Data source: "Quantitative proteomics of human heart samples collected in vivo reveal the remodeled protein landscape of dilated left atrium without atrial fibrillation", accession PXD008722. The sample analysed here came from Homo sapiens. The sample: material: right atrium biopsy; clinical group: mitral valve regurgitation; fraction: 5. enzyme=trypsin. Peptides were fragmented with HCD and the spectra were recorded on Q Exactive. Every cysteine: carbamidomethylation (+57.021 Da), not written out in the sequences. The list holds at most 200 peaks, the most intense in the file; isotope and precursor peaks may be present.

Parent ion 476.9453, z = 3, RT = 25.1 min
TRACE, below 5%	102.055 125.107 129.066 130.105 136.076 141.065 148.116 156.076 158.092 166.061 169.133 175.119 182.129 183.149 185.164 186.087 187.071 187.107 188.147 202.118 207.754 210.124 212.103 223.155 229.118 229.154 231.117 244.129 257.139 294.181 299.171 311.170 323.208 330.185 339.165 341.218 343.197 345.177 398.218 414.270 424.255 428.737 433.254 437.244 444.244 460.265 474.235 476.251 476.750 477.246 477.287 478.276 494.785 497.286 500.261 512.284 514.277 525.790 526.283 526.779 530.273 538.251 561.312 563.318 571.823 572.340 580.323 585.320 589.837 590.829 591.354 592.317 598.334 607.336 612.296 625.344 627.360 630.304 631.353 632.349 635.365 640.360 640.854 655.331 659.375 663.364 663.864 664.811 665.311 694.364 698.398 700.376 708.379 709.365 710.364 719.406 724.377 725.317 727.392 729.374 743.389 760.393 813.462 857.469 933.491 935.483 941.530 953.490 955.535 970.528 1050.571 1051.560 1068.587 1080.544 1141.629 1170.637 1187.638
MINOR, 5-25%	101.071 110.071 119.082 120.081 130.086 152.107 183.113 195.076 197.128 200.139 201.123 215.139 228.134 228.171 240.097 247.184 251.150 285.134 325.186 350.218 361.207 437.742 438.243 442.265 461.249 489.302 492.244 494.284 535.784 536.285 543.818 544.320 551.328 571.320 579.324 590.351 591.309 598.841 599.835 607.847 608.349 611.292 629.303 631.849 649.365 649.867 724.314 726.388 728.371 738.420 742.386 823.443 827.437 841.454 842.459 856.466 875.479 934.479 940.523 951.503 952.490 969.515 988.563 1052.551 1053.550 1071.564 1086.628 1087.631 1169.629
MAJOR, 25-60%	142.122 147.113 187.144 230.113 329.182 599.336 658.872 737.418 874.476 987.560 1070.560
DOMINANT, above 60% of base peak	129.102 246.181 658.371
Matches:
  ITQVLHFTKDVK, probability 0.99
Molecular formula: C66H109N17O18; Calculated mass: 1427.8136 Da; Mass error: +0.3 ppm; Intensity explained: 65%; Measured neutral mass: 1427.814 Da; Order not shown by the fragments: none
Fragment annotation: 101.07 immonium Q; 110.07 immonium H; 120.08 immonium F; 129.10 y1-H2O; 130.09 y1-NH3; 130.11 y1-H2O isotope; 147.11 y1; 148.12 y1 isotope; 187.14 a2; 188.15 a2 isotope; 197.13 b2-H2O; 200.14 int(QV-CO); 202.12 int(TQ-CO); 212.10 int(TQ-H2O); 215.14 b2; 223.16 int(LH-CO); 228.13 int(QV); 228.17 y2-H2O; 229.15 y2-NH3; 230.11 int(TQ); 231.12 int(TQ) isotope; 244.13 int(KD); 246.18 y2; 247.18 y2 isotope; 251.15 int(LH); 257.14 int(HF-CO); 285.13 int(HF); 311.17 int(TQV-H2O); 325.19 b3-H2O; 329.18 int(TQV); 330.19 int(TQV) isotope; 341.22 int(QVL); 343.20 b3; 345.18 int(TKD); 350.22 int(VLH); 361.21 y3; 398.22 int(LHF); 414.27 a4; 424.26 b4-H2O; 428.74 y7-H2O(2+); 437.74 y7(2+); 438.24 y7(2+) isotope; 442.27 b4; 444.24 int(TKDV); 478.28 int(QVLH); 489.30 y4; 492.24 int(FTKD); 494.28 y8(2+); 494.79 y8(2+) isotope; 497.29 int(VLHF); 514.28 int(HFTK); 543.82 y9(2+); 544.32 y9(2+) isotope; 572.34 y5-H2O; 590.35 y5; 591.35 y5 isotope; 598.84 y10-H2O(2+); 599.34 y10-NH3(2+); 599.84 y10-NH3(2+) isotope; 607.85 y10(2+); 608.35 y10(2+) isotope; 649.37 y11-H2O(2+); 649.87 y11-H2O(2+) isotope; 658.37 y11(2+); 658.87 y11(2+) isotope; 659.38 y11(2+) 2nd isotope; 719.41 y6-H2O; 737.42 y6; 738.42 y6 isotope; 856.47 y7-H2O; 857.47 y7-H2O isotope; 874.48 y7; 875.48 y7 isotope; 940.52 b8; 941.53 b8 isotope; 987.56 y8; 988.56 y8 isotope; 1086.63 y9; 1087.63 y9 isotope